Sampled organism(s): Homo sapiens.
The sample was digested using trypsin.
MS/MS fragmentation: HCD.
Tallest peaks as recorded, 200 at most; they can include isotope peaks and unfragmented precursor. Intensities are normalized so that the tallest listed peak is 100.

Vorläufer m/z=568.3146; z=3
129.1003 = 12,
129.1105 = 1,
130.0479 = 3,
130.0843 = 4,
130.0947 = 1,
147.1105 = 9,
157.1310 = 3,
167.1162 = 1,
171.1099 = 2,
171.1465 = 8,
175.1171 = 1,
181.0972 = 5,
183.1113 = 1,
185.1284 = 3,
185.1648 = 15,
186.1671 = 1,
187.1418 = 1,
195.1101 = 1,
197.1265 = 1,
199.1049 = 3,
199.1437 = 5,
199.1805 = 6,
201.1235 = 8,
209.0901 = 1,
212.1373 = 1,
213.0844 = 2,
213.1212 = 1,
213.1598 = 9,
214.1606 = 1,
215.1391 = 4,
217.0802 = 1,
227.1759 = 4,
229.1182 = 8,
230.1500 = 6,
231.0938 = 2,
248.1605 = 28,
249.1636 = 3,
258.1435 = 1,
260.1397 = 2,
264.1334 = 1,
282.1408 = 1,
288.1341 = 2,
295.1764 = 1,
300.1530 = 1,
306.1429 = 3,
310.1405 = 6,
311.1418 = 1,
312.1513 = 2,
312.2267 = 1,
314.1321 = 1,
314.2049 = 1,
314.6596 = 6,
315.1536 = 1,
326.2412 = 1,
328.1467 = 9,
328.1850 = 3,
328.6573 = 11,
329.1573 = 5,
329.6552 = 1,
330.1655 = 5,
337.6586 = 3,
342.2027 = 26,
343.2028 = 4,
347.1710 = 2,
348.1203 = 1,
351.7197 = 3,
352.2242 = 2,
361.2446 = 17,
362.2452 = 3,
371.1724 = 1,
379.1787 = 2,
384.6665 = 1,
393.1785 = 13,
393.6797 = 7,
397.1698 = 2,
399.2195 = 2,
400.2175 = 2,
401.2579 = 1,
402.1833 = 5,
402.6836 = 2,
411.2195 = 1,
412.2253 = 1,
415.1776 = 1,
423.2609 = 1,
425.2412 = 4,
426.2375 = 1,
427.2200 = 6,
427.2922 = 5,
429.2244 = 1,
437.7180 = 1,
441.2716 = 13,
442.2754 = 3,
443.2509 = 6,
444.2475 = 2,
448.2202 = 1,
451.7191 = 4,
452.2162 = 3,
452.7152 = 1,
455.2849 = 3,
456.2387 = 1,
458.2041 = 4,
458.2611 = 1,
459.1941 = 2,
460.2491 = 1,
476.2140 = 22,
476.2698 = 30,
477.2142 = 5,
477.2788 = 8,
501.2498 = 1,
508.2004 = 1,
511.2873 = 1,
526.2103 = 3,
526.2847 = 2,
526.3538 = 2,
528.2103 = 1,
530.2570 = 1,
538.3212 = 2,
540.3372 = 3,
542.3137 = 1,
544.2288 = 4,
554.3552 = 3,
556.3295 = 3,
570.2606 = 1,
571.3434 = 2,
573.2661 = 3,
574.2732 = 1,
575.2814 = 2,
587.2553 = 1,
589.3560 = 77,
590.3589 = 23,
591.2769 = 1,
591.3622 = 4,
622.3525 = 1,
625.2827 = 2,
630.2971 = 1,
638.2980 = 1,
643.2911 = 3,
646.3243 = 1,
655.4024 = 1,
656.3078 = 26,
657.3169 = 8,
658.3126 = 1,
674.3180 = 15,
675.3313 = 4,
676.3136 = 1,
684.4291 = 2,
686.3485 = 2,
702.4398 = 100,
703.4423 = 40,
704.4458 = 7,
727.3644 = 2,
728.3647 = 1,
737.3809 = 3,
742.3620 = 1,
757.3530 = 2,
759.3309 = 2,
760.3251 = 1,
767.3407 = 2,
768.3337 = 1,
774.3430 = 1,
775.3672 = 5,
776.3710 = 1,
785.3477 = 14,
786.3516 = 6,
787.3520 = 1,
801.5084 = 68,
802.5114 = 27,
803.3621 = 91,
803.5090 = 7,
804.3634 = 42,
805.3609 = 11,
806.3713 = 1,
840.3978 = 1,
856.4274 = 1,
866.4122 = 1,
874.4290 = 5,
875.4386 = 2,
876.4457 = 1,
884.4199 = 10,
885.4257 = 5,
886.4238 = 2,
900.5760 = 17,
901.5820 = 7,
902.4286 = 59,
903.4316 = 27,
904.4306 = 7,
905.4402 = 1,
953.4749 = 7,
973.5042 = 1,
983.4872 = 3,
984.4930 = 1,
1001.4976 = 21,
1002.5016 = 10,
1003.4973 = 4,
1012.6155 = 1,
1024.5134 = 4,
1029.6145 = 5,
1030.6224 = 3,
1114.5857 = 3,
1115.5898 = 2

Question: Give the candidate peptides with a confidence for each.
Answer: KMSEPTEVVILDITK
Chance of being right: 99%

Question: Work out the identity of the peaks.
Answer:
130.0843: y1-NH3
147.1105: y1
185.1648: internal-VI-CO
186.1671: internal-VI-CO isotope
197.1265: internal-IT-H2O
199.1437: internal-VV
199.1805: internal-IL-CO
201.1235: internal-EV-CO
213.1598: internal-VI
214.1606: internal-VI isotope
215.1391: internal-IT
217.0802: internal-SE
227.1759: internal-IL
229.1182: internal-EV
230.1500: y2-H2O
248.1605: y2
249.1636: y2 isotope
260.1397: b2
295.1764: y5 2+
312.2267: internal-VVI
314.1321: internal-SEP
326.2412: internal-VIL
328.1850: internal-EVV
328.6573: b6-H2O 2+
329.1573: b6-H2O 2+ isotope
330.1655: internal-TEV
337.6586: b6 2+
342.2027: internal-ILD
343.2028: internal-ILD isotope
347.1710: b3
348.1203: internal-MSE
351.7197: y6 2+
352.2242: y6 2+ isotope
361.2446: y3
362.2452: y3 isotope
393.1785: b7-H2O 2+
393.6797: b7-H2O 2+ isotope
401.2579: y7 2+
402.1833: b7 2+
402.6836: b7 2+ isotope
427.2200: internal-PTEV
441.2716: internal-EVVI
442.2754: internal-EVVI isotope
443.2509: internal-LDIT
448.2202: a4
451.7191: b8 2+
452.2162: b8 2+ isotope
452.7152: b8 2+ 2nd isotope
455.2849: internal-ILDI
458.2041: b4-H2O
458.2611: y4-H2O
459.1941: b4-NH3
476.2140: b4
476.2698: y4
477.2142: b4 isotope
501.2498: b9 2+
526.2847: internal-PTEVV
571.3434: y5-H2O
573.2661: b5
574.2732: b5 isotope
589.3560: y5
590.3589: y5 isotope
591.3622: y5 2nd isotope
646.3243: a6
656.3078: b6-H2O
657.3169: b6-H2O isotope
674.3180: b6
684.4291: y6-H2O
702.4398: y6
703.4423: y6 isotope
704.4458: y6 2nd isotope
775.3672: a7
776.3710: a7 isotope
785.3477: b7-H2O
786.3516: b7-H2O isotope
787.3520: b7-H2O 2nd isotope
801.5084: y7
802.5114: y7 isotope
803.3621: b7
803.5090: y7 2nd isotope
804.3634: b7 isotope
805.3609: b7 2nd isotope
806.3713: b7 3rd isotope
874.4290: a8
875.4386: a8 isotope
876.4457: a8 2nd isotope
884.4199: b8-H2O
885.4257: b8-H2O isotope
886.4238: b8-H2O 2nd isotope
900.5760: y8
901.5820: y8 isotope
902.4286: b8
903.4316: b8 isotope
904.4306: b8 2nd isotope
905.4402: b8 3rd isotope
973.5042: a9
983.4872: b9-H2O
984.4930: b9-H2O isotope
1001.4976: b9
1002.5016: b9 isotope
1003.4973: b9 2nd isotope
1029.6145: y9
1030.6224: y9 isotope
1114.5857: b10
1115.5898: b10 isotope

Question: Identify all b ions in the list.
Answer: b2, b3, b4, b5, b6, b7, b8, b9 and b10.

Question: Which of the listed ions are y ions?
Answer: y1, y2, y3, y4, y5, y6, y7, y8 and y9.